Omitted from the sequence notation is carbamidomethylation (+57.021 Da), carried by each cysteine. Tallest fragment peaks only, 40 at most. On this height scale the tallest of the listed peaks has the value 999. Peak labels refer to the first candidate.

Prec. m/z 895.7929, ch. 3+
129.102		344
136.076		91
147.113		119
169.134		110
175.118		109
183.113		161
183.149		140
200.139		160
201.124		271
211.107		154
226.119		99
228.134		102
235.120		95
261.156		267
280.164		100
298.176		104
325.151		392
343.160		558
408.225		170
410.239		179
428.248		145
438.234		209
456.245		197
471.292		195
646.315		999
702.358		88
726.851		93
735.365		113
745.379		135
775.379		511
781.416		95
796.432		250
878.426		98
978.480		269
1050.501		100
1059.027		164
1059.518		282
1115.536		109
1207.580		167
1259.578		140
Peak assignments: 147.113 is y(1) +K | 261.156 is y(2) +N | 471.292 is y(4) +PL | 796.432 is y(7) +PNN | 1059.027 is y(18) 2+ | 343.160 is b(3) +EVN | 456.245 is b(4) +I | 129.102 is y(1)-H2O | 1050.501 is y(18)-NH3 2+ | 211.107 is b(2)-H2O | 325.151 is b(3)-H2O | 438.234 is b(4)-H2O | 201.124 is a(2) | 428.248 is a(4)
Best candidate: EVNILPHDTQKDEQKNPNNPLNK (strong, 90%)
Backbone bonds with an ion: 7 of 22
Protein match: Conidiation-specific protein 6 (NCU07439, Q7SF14)
Protein positions: 11-33
Protein's organism: Neurospora crassa

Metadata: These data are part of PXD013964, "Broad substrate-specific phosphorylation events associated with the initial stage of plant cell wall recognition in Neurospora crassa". Source species: Neurospora crassa. The sample: strain: FGSC 2489; genotype: wild type; medium: Vogel's salts, pre-grown on 2% sucrose; treatment: glucomannodextrins; dose: 2 mM; time: 2 minute. Proteolytic enzyme: trypsin. The mass spectrometer was Q Exactive.